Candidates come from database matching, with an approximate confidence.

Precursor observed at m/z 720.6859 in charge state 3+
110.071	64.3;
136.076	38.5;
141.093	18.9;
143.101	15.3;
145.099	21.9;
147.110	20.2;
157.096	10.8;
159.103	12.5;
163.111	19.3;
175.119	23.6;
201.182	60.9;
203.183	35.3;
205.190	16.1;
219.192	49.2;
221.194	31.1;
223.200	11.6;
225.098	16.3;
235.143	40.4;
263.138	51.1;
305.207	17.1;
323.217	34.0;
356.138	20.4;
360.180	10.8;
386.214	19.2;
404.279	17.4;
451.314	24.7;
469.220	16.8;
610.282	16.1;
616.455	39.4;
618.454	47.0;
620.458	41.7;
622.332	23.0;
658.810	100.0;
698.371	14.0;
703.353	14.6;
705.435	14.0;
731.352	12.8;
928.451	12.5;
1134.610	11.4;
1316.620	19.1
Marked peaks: 451.314 is y1 +K(itraq8), 698.371 is y3 +C(cam)S, 928.451 is y5 +DD, 610.282 is y8++ +PGH, 1316.620 is y9 +P, 658.810 is y9++, 263.138 is b2 +VY, 731.352 is b6, 235.143 is a2, 703.353 is a6, 356.138 is internal-MSH, 469.220 is internal-IMSH, 110.071 is imm(H), 136.076 is imm(Y)
Peptide matches:
- VYIMSHIPPGHDDC(cam)SK(itraq8) (fairly confident)
Mods: carbamidomethylation on C14 and an iTRAQ 8-plex tag on K16; Chemical formula: C87[13C]7H146N25[15N]O28S2; Monoisotopic mass: 2159.0446 Da; Mass error: -4.1 ppm; Share of listed intensity explained: 41%; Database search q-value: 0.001; Species: Penaeus vannamei; Observed mass: 2159.036 Da; Stretches of unproven order: V1-Y2, I3-H6, P9-H11, C14-S15

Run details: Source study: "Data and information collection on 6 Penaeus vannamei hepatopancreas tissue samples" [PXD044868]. Organism: Penaeus vannamei. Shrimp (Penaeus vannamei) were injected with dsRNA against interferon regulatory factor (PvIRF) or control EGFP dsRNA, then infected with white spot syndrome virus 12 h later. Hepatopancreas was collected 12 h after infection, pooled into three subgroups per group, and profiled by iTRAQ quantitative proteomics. The sample: material: hepatopancreas; treatment: white spot syndrome virus infection; time: 12 h post infection. Enzyme: trypsin. The mass spectrometer was Q Exactive HF.